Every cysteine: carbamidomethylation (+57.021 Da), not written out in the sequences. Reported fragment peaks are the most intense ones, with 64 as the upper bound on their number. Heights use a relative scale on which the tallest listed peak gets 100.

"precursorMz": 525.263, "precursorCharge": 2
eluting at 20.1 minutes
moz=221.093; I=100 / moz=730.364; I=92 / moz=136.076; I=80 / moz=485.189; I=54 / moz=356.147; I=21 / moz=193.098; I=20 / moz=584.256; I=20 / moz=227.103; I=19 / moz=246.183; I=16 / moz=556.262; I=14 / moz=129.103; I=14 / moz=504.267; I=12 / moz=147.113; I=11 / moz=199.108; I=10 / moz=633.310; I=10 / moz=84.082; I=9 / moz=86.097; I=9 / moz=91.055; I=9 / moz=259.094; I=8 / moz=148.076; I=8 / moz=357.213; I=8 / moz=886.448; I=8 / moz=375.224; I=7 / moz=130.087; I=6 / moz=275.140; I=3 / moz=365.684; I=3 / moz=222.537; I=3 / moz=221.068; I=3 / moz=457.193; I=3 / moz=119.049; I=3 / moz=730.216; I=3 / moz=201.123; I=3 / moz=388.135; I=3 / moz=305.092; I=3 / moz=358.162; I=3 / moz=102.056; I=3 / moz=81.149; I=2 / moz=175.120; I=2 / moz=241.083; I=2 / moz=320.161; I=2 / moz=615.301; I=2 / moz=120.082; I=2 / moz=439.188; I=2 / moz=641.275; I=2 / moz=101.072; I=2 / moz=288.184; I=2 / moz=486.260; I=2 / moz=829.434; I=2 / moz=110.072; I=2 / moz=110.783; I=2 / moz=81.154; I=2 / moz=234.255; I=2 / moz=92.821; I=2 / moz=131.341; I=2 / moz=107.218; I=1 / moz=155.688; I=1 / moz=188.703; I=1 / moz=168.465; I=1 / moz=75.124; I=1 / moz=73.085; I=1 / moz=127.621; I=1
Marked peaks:
m/z 147.113: y1 +K
m/z 246.183: y2 +V
m/z 375.224: y3 +E
m/z 504.267: y4 +E
m/z 633.310: y5 +E
m/z 730.364: y6 +P
m/z 365.684: y6(2+)
m/z 829.434: y7 +V
m/z 886.448: y8 +G
m/z 221.093: b2 +YG
m/z 320.161: b3 +V
m/z 129.103: y1-H2O
m/z 130.087: y1-NH3
m/z 357.213: y3-H2O
m/z 486.260: y4-H2O
m/z 615.301: y5-H2O
m/z 193.098: a2
m/z 199.108: int PE-CO
m/z 227.103: int PE
m/z 241.083: int EE-H2O
m/z 259.094: int EE
m/z 356.147: int PEE
m/z 358.162: int EEV
m/z 388.135: int EEE
m/z 485.189: int PEEE
m/z 584.256: int PEEEV
m/z 84.082: immonium K-NH3
m/z 102.056: immonium E
m/z 136.076: immonium Y
Proposed peptide: YGVPEEEVK
Probability correct: 99%
Not ruled out: -
PTMs: none
Explained intensity: 85%
Bonds covered: 8 of 8
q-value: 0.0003
Source protein: Metallo-beta-lactamase domain-containing protein (SMACR_07748, A0A8S8ZKY6)
Organism: Sordaria macrospora
Measured neutral mass: 1048.511 Da

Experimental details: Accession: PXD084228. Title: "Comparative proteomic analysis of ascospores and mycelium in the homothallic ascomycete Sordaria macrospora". The sample was prepared from Sordaria macrospora. Proteolysis was carried out with trypsin. Note that the data were acquired on Q Exactive HF with HCD fragmentation.